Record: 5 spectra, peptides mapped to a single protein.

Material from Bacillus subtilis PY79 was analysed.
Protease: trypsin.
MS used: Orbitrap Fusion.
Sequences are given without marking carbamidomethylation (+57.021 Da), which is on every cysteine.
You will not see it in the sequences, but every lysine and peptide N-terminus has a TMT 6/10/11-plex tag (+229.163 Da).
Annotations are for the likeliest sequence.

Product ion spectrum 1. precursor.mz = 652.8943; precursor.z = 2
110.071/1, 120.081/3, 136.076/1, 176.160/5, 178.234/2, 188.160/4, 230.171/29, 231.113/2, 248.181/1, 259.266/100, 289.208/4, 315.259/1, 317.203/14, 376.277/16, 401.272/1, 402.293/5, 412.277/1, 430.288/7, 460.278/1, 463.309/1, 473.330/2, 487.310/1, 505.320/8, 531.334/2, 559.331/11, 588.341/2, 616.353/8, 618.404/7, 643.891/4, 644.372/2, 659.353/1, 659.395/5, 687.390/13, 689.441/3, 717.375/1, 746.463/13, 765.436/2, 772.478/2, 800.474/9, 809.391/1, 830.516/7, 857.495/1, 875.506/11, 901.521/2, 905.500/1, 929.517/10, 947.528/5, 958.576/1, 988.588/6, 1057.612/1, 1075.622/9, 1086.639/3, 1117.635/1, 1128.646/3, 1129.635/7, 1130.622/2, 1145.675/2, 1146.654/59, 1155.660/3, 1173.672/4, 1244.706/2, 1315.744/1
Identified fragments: whole tag = 230.171 | a1 = 289.208 | b1 = 317.203 | y1 = 376.277 | a2 = 402.293 | b2-H2O = 412.277 | b2 = 430.288 | y2-H2O = 487.310 | y2 = 505.320 | a3 = 531.334 | b3 = 559.331 | b4 = 616.353 | y3 = 618.404 | prec-H2O^2 = 643.891 | a5 = 659.395 | b5 = 687.390 | y4 = 689.441 | y5 = 746.463 | a6 = 772.478 | b6 = 800.474 | y6-H2O = 857.495 | y6 = 875.506 | a7 = 901.521 | b7 = 929.517 | y7 = 988.588
Top candidate: SIEGALEK [near certain]

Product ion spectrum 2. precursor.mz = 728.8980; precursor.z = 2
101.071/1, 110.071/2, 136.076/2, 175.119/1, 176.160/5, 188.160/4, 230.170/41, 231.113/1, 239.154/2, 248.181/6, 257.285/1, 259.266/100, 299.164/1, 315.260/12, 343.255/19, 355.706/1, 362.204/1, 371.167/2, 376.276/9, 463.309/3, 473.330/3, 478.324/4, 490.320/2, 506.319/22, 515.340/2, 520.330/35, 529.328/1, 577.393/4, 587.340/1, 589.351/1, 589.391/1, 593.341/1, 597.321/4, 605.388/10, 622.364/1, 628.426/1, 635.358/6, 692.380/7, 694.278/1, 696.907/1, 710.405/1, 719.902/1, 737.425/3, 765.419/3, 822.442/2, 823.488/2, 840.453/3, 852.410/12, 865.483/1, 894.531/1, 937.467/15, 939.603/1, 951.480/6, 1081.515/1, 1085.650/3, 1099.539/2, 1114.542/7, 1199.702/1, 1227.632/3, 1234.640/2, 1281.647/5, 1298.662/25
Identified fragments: Imm-Y = 136.076 | whole tag = 230.170 | a1 = 315.260 | b1 = 343.255 | y1 = 376.276 | y2 = 463.309 | a2 = 478.324 | b2 = 506.319 | y3 = 520.330 | a3 = 577.393 | b3 = 605.388 | y4 = 635.358 | y5 = 692.380 | a4 = 737.425 | b4 = 765.419 | b5 = 822.442 | y6 = 852.410 | b6 = 937.467 | y7 = 951.480 | b8 = 1081.515 | y8 = 1114.542
Top candidate: LYVCGDGSK [near certain]

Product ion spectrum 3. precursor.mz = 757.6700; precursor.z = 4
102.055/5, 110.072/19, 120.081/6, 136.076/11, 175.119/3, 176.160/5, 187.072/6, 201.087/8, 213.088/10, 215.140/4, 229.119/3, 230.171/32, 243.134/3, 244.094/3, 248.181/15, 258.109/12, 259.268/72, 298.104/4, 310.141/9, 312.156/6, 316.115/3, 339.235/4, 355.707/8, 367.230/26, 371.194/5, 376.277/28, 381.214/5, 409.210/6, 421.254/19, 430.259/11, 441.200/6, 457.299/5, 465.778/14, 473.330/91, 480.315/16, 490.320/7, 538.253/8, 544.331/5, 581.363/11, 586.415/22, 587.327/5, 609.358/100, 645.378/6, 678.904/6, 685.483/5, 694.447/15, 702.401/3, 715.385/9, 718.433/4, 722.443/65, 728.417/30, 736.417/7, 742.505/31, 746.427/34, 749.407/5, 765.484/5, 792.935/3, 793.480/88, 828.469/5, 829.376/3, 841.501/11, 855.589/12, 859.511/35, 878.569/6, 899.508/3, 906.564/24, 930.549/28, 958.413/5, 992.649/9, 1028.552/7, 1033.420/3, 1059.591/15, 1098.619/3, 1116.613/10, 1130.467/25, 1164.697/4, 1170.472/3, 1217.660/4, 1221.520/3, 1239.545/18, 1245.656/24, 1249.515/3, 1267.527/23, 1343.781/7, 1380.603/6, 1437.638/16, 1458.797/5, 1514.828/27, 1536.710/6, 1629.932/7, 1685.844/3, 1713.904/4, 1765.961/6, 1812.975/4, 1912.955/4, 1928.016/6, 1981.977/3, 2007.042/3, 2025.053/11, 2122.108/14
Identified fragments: Imm-E = 102.055 | Imm-H = 110.072 | Imm-Y = 136.076 | int EG = 187.072 | int PD = 213.088 | int IE-CO = 215.140 | int VE = 229.119 | whole tag = 230.171 | int IE = 243.134 | int QE = 258.109 | int PPD = 310.141 | int PDV = 312.156 | a1 = 339.235 | b1 = 367.230 | y1 = 376.277 | int PPDV = 409.210 | int PDVE = 441.200 | y2 = 473.330 | b2 = 480.315 | int PPDVE = 538.253 | a3 = 581.363 | y3 = 586.415 | b3 = 609.358 | y4 = 685.483 | a4 = 694.447 | y11-H2O^2 = 702.401 | b4 = 722.443 | y5 = 742.505 | a5 = 765.484 | y12^2 = 792.935 | b5 = 793.480 | y6 = 855.589 | a6 = 878.569 | b6 = 906.564 | y7 = 992.649 | y9 = 1164.697 | y13 = 1713.904 | y14 = 1812.975 | y15 = 1928.016 | y16-H2O = 2007.042 | y16 = 2025.053 | y17 = 2122.108
Top candidate: HIEIALPPDVEYQEGDHLGVLPK [near certain]

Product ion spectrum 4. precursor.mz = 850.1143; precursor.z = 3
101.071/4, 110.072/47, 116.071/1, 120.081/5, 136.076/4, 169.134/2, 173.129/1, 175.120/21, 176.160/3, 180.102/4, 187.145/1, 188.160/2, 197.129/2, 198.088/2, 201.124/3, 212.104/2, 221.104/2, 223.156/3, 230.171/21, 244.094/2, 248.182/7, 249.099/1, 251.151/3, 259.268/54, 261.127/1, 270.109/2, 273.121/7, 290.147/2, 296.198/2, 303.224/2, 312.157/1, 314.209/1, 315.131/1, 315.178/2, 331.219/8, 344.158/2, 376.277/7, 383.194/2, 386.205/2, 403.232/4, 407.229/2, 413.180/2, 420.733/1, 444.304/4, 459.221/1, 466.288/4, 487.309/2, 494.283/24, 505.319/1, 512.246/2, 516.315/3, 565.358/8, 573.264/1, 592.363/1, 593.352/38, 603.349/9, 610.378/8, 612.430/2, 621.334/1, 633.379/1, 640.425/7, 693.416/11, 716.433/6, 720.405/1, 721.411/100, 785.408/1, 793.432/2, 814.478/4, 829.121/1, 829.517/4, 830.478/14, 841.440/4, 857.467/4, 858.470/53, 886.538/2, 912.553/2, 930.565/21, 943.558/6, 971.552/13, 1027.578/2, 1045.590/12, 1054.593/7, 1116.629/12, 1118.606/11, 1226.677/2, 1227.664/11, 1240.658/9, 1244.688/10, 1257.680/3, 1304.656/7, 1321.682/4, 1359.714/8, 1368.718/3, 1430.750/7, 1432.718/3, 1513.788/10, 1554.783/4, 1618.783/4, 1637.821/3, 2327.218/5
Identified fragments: Imm-Q = 101.071 | Imm-H = 110.072 | Imm-Y = 136.076 | int IS-CO = 173.129 | y1 = 175.120 | int IS = 201.124 | int HL-CO = 223.156 | whole tag = 230.171 | int DQ = 244.094 | int HL = 251.151 | int LM(ox) = 261.127 | y2-NH3 = 273.121 | y2 = 290.147 | int LIS-H2O = 296.198 | a1 = 303.224 | int LIS = 314.209 | int ADQ = 315.131 | b1 = 331.219 | y3-NH3 = 386.205 | y3 = 403.232 | b5-H2O^2 = 420.733 | a2 = 466.288 | b2 = 494.283 | y4 = 516.315 | a3 = 565.358 | b3 = 593.352 | y5 = 603.349 | a4 = 693.416 | y6 = 716.433 | b4 = 721.411 | y7 = 829.517 | a5 = 830.478 | b5-NH3 = 841.440 | b5 = 858.470 | y8-H2O = 912.553 | y8 = 930.565 | a6 = 943.558 | b6 = 971.552 | y9-H2O = 1027.578 | y9 = 1045.590 | b7-CH4SO = 1054.593 | y10 = 1116.629 | y11-H2O = 1226.677 | y11-NH3 = 1227.664 | b9-CH4SO = 1240.658 | y11 = 1244.688 | b9 = 1304.656 | y12 = 1359.714 | b10-CH4SO = 1368.718 | y13 = 1430.750 | b10 = 1432.718 | y14-CH4SO = 1513.788 | b12-CH4SO = 1554.783 | b12 = 1618.783
Top candidate: TYVQHLM(ox)ADQADTLISILDR [near certain]

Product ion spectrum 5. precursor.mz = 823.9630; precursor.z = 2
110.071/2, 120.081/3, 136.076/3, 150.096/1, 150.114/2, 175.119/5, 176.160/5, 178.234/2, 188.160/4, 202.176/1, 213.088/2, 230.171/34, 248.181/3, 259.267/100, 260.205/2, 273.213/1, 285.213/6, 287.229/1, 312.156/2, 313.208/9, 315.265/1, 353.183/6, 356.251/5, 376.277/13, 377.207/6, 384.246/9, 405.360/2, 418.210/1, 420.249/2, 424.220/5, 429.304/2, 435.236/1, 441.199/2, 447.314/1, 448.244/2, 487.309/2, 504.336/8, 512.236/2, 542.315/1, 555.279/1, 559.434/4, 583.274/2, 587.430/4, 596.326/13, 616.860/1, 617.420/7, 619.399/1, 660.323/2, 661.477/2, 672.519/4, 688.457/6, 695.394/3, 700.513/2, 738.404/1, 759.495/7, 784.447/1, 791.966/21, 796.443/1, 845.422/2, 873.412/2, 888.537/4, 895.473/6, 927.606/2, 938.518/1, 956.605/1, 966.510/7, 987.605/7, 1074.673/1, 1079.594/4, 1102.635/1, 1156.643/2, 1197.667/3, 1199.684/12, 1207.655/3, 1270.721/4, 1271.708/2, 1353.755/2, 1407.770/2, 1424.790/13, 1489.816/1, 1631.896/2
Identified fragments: whole tag = 230.171 | y1 = 376.277 | b1 = 377.207 | b2-CH4SO = 384.246 | a2 = 420.249 | b2 = 448.244 | y2-NH3 = 487.309 | y2 = 504.336 | b4-CH4SO = 596.326 | y3 = 617.420 | b4 = 660.323 | y4 = 688.457 | b5-CH4SO = 695.394 | y5 = 759.495 | prec-CH4SO^2 = 791.966 | y6 = 888.537 | b7-CH4SO = 895.473 | b8-CH4SO = 966.510 | y7 = 987.605 | b9-CH4SO = 1079.594 | y8 = 1102.635 | y9 = 1199.684 | b10-CH4SO = 1207.655 | y10 = 1270.721
Top candidate: M(ox)APDVEAALQK [near certain]

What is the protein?
Bifunctional cytochrome P450/NADPH--P450 reductase 1 (cypD, O08394).

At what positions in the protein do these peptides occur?
SIEGALEK (72-79), HIEIALPPDVEYQEGDHLGVLPK (695-717), TYVQHLMADQADTLISILDR (985-1004), LYVCGDGSK (1008-1016), MAPDVEAALQK (1017-1027).

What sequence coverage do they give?
71 of 1061 residues; coverage 7%.